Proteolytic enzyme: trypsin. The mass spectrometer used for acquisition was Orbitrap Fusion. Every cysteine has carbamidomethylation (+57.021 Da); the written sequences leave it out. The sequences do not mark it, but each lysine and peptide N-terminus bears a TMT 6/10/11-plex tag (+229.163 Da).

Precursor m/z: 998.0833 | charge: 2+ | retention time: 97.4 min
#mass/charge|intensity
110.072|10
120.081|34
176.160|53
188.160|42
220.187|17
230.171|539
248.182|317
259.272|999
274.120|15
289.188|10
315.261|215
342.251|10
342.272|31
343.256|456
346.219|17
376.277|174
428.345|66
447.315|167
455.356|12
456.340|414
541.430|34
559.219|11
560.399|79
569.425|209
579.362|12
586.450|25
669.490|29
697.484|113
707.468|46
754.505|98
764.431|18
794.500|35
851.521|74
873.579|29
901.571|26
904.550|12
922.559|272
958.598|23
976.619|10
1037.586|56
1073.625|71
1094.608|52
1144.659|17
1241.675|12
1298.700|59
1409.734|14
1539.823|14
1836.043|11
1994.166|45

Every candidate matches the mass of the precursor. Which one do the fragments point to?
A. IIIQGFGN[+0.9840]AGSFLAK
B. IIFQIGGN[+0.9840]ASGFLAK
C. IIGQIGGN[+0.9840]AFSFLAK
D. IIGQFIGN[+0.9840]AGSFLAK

IIIQGFGN[+0.9840]AGSFLAK (A).

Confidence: 0.99
Marked peaks:
- 230.171: tag ion
- 343.256: b1
- 456.340: b2
- 922.559: y7
- 315.261: a1
- 569.425: b3
- 376.277: y1
- 447.315: y2
- 697.484: b4
- 754.505: b5
- 560.399: y3
- 851.521: y6
- 1073.625: b8
- 428.345: a2
- 1298.700: y11
- 1037.586: y8
- 1094.608: y9
- 707.468: y4
- 794.500: y5
- 541.430: a3
- 120.081: Imm-F
- 873.579: a6
- 669.490: a4
- 901.571: b6
- 958.598: b7
- 1144.659: b9
- 1409.734: y12-NH3
- 1241.675: y10
- 904.550: y7-H2O